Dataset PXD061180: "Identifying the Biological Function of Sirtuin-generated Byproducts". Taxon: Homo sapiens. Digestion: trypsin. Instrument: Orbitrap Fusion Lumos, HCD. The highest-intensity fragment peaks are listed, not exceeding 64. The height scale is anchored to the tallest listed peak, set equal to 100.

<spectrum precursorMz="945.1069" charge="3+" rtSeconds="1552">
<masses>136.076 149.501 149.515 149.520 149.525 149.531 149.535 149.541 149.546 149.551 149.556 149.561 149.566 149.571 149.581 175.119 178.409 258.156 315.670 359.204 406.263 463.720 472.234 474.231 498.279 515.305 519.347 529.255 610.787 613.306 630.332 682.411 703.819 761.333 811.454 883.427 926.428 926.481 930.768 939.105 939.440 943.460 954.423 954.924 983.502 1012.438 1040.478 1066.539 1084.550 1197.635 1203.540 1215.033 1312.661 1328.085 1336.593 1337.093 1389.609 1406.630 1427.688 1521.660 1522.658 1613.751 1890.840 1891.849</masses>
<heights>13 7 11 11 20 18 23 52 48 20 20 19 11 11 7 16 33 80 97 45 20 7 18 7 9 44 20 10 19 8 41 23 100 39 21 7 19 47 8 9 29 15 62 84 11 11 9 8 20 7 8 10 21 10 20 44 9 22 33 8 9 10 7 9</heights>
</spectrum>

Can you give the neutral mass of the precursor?
By the relation M = (m/z − 1.00728) × 3, M is 2832.299 Da.

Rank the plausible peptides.
[+304.2071]-TLYEDGTLDDGEYNPTDDRPSR
Certainty: almost certain, 99%
Lower-ranked matches: none

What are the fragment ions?
703.819 y_12(2+); 315.670 y_5(2+); 954.924 y_17(2+) isotope; 258.156 y_4(2+); 954.423 y_17(2+); 926.481 b_5; 359.204 y_3; 515.305 y_4; 630.332 y_5; 761.333 y_13(2+); 1427.688 b_10; 939.440 p-NH3(3+); 682.411 b_3; 1406.630 y_12; 811.454 b_4; 1312.661 b_9; 406.263 b_1; 1084.550 b_7; 519.347 b_2; 926.428 y_8-NH3; 610.787 y_10(2+); 472.234 y_8(2+); 175.119 y_1; 943.460 y_8; 136.076 Imm-Y; 983.502 b_6; 1613.751 b_12; 529.255 y_9(2+); 1389.609 y_12-NH3; 1522.658 y_13 isotope; 1040.478 y_9-NH3; 939.105 p-H2O(3+); 498.279 y_4-NH3; 613.306 y_5-NH3; 1203.540 y_10-NH3; 1066.539 b_7-H2O; 1521.660 y_13; 1197.635 b_8; 463.720 y_8-NH3(2+)

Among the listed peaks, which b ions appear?
b1, b2, b3, b4, b5, b6, b7, b8, b9, b10 and b12.

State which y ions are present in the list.
y1, y3, y4, y5, y8, y9, y10, y12, y13 and y17.

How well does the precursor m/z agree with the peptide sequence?
The calculated m/z comes out at 945.1076, for an error of -0.8 ppm.